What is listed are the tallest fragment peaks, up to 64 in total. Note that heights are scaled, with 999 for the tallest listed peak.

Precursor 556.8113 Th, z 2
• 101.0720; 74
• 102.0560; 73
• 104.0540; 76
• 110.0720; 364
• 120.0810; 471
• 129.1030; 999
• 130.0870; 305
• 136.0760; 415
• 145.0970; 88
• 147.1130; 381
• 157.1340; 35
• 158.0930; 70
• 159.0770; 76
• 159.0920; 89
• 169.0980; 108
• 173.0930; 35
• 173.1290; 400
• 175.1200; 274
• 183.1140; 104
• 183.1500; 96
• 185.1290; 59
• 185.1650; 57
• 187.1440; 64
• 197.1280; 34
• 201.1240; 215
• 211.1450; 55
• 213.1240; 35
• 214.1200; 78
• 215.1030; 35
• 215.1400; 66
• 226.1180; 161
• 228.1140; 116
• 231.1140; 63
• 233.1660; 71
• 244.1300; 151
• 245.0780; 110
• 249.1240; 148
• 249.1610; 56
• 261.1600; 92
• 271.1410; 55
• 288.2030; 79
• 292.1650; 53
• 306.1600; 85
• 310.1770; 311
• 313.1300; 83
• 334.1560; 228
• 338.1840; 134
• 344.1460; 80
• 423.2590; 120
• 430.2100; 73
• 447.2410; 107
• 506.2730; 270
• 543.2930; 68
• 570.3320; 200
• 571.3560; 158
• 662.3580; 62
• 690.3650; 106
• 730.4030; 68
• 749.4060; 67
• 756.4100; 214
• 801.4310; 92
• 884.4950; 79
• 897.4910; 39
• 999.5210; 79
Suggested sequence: IDKWFLYK (confidence 99%)
Modified residues: none | Formula: C57H81N11O12 | Monoisotopic mass: 1111.6066 Da | Error: +1.3 ppm | Share of listed intensity explained: 47% | Bond coverage: 7 of 7 | Observed mass: 1111.608 Da
Ions assigned: 147.11 [y1]; 310.18 [y2]; 423.26 [y3]; 570.33 [y4]; 756.41 [y5]; 884.50 [y6]; 999.52 [y7]; 543.29 [b4]; 690.37 [b5]; 129.10 [y1-H2O]; 130.09 [y1-NH3]; 292.17 [y2-H2O]; 201.12 [a2]; 430.21 [internal DKW]; 447.24 [internal WFL]; 120.08 [Imm-F]; 136.08 [Imm-Y]; 159.09 [Imm-W]

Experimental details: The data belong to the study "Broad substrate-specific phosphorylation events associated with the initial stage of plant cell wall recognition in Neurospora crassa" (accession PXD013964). Sample: Neurospora crassa. Recorded for this sample: strain: FGSC 2489; genotype: wild type; medium: Vogel's salts, pre-grown on 2% sucrose; treatment: cellobiose; dose: 0.5%; time: 2 minute. The proteins had been digested by trypsin. The data come from Q Exactive.